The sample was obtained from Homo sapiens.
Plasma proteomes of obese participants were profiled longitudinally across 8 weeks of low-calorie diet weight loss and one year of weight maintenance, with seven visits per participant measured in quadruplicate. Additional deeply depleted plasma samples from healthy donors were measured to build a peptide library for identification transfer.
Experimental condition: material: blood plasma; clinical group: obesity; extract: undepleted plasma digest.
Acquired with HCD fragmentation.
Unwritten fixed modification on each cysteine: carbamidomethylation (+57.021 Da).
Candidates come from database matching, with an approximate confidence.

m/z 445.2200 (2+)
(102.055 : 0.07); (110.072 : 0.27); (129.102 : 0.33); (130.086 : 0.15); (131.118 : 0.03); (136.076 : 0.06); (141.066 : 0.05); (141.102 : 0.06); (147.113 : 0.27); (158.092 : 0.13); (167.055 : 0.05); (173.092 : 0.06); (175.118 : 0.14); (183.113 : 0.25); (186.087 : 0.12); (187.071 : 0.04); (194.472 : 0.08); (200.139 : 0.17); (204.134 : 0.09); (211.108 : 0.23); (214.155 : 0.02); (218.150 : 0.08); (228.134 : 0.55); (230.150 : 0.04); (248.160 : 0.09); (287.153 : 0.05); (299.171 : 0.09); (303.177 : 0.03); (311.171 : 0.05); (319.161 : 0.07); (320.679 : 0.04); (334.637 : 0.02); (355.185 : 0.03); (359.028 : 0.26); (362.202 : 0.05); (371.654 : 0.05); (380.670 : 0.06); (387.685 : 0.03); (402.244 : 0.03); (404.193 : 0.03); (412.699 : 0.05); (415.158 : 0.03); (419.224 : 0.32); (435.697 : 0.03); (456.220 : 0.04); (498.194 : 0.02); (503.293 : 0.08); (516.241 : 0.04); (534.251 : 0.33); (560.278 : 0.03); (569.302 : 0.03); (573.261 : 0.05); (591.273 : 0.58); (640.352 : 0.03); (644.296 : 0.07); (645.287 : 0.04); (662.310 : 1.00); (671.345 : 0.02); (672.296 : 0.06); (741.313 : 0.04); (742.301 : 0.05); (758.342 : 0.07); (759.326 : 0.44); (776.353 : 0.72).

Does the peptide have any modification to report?
Yes, the peptide carries deamidation on N5.

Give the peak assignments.
y7: 662.310
y8: 776.353
y6: 591.273
b2: 228.134
y8-17: 759.326
y5: 534.251
y1-18: 129.102
y4: 419.224
y1: 147.113
b2-17: 211.108
a2: 200.139
y1-17: 130.086
internal NA-28: 158.092
internal NA: 186.087
y2: 248.160
b3: 299.171
y7-18: 644.296
y8-18: 758.342
y3: 362.202
y6-18: 573.261
y7-17: 645.287
y5-18: 516.241
y2-18: 230.150

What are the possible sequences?
INAGN[+0.9840]GNTK 0.99

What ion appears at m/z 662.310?
The peak at m/z 662.310 is y7: the last 7 residues (AGNGNTK), charge 1+.

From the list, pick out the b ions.
b2 and b3.